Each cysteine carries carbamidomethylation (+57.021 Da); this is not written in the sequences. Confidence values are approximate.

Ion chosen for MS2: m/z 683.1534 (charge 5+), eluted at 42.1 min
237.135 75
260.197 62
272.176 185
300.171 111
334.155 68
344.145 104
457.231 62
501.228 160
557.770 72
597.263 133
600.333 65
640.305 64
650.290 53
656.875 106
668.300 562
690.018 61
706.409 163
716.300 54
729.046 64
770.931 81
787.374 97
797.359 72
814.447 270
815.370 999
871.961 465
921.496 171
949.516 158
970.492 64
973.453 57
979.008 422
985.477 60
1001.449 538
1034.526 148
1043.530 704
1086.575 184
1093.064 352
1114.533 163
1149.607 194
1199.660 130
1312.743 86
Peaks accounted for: {"y2": 260.197, "y7": 949.516, "y8": 1086.575, "y9": 1199.660, "y9(2+)": 600.333, "y10": 1312.743, "y10(2+)": 656.875, "y11(2+)": 706.409, "y12(2+)": 770.931, "y13(2+)": 814.447, "y14(2+)": 871.961, "y15(2+)": 921.496, "y16(2+)": 979.008, "y17(2+)": 1043.530, "y18(2+)": 1093.064, "y18(3+)": 729.046, "y19(2+)": 1149.607, "b2": 237.135, "b6": 597.263, "b7": 668.300, "b8": 815.370, "b9": 1001.449, "b9(2+)": 501.228, "b10": 1114.533, "b10(2+)": 557.770, "y16-17(2+)": 970.492, "y17-18(2+)": 1034.526, "b7-18": 650.290, "b8-18": 797.359, "a7": 640.305, "a8": 787.374, "a9": 973.453, "internal WI-28": 272.176, "internal WI": 300.171, "internal FW": 334.155, "internal VED": 344.145, "internal LVED": 457.231}
First choice: VHGSSEAFWILVEDVDSEVILHHEYFLLK
Match probability: 99%
Formula: C160H235N37O46
Calculated mass: 3410.7187 Da
Share of listed intensity explained: 98%
From protein: U5 small nuclear ribonucleoprotein 200 kDa helicase (SNRNP200, O75643)
Order not shown by the fragments: V1-H2, G3-E6, H23-L27, L28-K29

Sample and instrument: The sample analysed here came from Homo sapiens. The sample: strain: HEK293T; material: cells; treatment: MAGED2 wild type bait; genotype: MAGED2 wild type. Digestion was done with trypsin. Precursors were fragmented using HCD.